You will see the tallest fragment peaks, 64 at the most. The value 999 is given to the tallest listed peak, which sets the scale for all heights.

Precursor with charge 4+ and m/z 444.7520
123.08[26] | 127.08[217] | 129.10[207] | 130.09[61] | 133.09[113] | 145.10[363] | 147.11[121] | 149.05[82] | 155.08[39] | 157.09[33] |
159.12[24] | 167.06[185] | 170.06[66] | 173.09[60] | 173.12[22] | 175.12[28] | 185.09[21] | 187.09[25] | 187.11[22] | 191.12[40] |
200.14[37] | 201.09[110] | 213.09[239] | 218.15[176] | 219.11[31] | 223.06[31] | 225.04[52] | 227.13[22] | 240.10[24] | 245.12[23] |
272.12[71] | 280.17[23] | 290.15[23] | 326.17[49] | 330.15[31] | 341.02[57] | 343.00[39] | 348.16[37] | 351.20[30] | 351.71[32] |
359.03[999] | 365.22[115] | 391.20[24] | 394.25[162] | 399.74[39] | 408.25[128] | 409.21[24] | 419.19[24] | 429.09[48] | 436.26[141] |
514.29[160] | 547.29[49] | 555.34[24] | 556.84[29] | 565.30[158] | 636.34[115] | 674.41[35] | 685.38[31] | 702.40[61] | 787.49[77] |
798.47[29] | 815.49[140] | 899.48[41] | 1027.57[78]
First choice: KNRVGFLPDIAEAFAK [0.99]
Modified residues: none; Error: +3.3 ppm; Explained intensity: 40%; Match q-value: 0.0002; Taxon: Nitrospira moscoviensis; Precursor neutral mass: 1774.979 Da
Marked peaks:
y1-18	129.10
y1-17	130.09
y1	147.11
y2-18	200.14
y2	218.15
internal AEA	272.12
internal AFA	290.15
internal LPD	326.17
internal EAF-18	330.15
internal EAF	348.16
b6(2+)	351.71
y3	365.22
b7-17(2+)	399.74
b7(2+)	408.25
internal AEAF	419.19
y4	436.26
b9(2+)	514.29
y5-18	547.29
b5	555.34
y5	565.30
y6	636.34
a6	674.41
b6-17	685.38
b6	702.40
a7	787.49
b7-17	798.47
b7	815.49
b9	1027.57

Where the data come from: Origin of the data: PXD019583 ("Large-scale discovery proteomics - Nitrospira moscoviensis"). The sample was prepared from Nitrospira moscoviensis. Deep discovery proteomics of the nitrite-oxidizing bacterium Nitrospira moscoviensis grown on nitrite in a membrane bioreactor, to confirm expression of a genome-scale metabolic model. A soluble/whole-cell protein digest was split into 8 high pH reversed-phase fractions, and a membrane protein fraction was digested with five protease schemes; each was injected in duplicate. Experimental condition: strain: M-1; genome: NZ_CP011801.1; material: cells; medium: NOB mineral salts medium with nitrite; setting: membrane bioreactor, steady state; extract: membrane protein fraction (DDM solubilised). Peptides were generated by digestion with trypsin. Which instrument? Q Exactive.